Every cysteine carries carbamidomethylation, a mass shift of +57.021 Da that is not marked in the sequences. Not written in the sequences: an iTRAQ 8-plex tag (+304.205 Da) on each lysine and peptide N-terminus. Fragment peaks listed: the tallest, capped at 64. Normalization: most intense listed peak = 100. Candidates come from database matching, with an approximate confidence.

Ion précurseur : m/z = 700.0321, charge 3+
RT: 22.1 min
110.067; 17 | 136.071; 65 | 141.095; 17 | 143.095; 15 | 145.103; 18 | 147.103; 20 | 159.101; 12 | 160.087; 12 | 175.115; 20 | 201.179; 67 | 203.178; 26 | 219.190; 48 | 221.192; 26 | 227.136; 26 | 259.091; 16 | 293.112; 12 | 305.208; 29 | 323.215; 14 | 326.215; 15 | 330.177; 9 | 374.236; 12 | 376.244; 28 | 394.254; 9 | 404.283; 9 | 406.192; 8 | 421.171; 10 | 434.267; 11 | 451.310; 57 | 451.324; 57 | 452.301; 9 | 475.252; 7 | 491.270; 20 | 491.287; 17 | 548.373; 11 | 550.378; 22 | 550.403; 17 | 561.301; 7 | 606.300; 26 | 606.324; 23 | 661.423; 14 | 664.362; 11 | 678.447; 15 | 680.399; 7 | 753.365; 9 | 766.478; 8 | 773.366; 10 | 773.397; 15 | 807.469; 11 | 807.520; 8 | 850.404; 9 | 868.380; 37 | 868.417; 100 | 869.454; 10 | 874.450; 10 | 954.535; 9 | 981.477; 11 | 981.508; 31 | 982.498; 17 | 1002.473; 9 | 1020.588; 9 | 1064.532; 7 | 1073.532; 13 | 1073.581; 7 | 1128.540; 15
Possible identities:
- AN[Deamidated]DFDLM[Oxidation]YEQVK (99%)
Calculated mass: 2097.0550 Da | Matched intensity: 24% | Protein match: Phosphoribulokinase (Ahy_Scaffold1g107368, A0A444WVJ5) | Protein positions: 139-150 | Organism: Arachis hypogaea | Neutral mass: 2097.074 Da | Residues the ladder does not order: none
Annotation: {"451.324": "y1", "550.378": "y2", "678.447": "y3", "807.469": "y4", "376.244": "b1", "491.270": "b2", "606.300": "b3", "753.365": "b4", "868.380": "b5", "981.477": "b6", "1128.540": "b7", "661.423": "y3-17", "850.404": "b5-18", "305.208": "whole tag"}

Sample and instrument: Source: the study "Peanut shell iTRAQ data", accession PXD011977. Taxonomy: Arachis hypogaea. Proteomic identification and quantitation of peanut shells under different treatment conditions. Samples were iTRAQ-labelled, pooled into two multiplexed sets, and each set was separated into high-pH reversed-phase fractions analysed by LC-MS/MS. Experimental condition: run type: fraction series; material: shell; extract: high-pH reversed-phase peptide fraction; itraq channels: mixed treatment conditions. Proteolysis: trypsin. Recorded on TripleTOF 5600.